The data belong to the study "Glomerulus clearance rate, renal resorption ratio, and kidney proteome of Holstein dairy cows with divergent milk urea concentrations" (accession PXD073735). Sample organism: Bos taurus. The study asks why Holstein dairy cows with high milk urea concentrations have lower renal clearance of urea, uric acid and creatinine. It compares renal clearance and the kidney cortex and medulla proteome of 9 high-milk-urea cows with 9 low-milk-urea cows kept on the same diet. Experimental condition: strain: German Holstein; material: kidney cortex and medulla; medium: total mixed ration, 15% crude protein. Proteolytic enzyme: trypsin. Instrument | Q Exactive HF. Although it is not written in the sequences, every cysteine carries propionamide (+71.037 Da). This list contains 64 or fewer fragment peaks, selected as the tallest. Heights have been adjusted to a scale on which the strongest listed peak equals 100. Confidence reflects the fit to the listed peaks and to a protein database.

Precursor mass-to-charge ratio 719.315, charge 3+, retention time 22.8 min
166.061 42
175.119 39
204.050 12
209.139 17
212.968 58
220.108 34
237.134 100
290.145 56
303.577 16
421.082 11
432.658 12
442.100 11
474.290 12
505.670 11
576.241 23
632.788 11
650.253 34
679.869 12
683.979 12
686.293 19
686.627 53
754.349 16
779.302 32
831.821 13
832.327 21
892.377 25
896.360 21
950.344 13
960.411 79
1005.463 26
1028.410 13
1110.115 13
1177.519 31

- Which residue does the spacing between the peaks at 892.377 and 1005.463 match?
  The match is leucine or isoleucine (L/I): gap 113.086, residue mass 113.084.

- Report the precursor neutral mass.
  The value is 2154.923 Da, the product of (m/z − 1.00728) and 3.

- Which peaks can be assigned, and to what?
  175.119	y1+
209.139	a2+
237.134	b2+
290.145	y2+
576.241	b9++
632.788	b10++
650.253	y5+
686.293	y16+++
779.302	y6+
831.821	y13++
832.327	y13++ isotope
892.377	y7+
896.360	y14++
960.411	y15++
1005.463	y8+
1177.519	y10+

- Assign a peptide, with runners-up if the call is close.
  #1 VHKECCHGDLLECADDR [99%]